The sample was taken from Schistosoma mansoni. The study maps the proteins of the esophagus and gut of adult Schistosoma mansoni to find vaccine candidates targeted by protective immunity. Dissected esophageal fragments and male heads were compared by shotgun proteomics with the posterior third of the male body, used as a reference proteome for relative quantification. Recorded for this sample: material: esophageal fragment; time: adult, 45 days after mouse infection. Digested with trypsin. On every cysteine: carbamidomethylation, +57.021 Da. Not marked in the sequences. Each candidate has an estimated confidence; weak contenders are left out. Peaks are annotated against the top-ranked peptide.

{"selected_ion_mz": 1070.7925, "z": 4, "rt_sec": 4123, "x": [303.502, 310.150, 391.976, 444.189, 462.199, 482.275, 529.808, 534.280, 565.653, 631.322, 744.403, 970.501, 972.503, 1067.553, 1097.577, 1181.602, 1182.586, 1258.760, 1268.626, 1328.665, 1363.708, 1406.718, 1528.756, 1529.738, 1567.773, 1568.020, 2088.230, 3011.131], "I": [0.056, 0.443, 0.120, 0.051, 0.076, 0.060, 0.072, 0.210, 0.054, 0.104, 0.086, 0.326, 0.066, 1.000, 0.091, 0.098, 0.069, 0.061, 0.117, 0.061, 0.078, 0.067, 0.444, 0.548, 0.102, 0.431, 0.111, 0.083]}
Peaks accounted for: 631.322 y5, 744.403 y6 +L, 970.501 y8 +PE, 1067.553 y9 +P, 1181.602 y10 +N, 1268.626 y11 +S, 1528.756 y13 +PY, 310.150 b3 +AHT, 1406.718 b13, 462.199 internal-PYSN, 482.275 internal-LRDP
What it could be: {"AHTPATLGLCLRDPATEKFETLDITPYSNPPELPEVMR": "fairly confident, 90%"}
Molecular formula: C189H299N49O60S2
Precursor mass error: +2.7 ppm
Share of listed intensity explained: 55%
Bond coverage: 9 of 37
Residues the ladder does not order: A1-T3, P4-D13, P14-T25, P26-Y27, P31-E32, P34-R38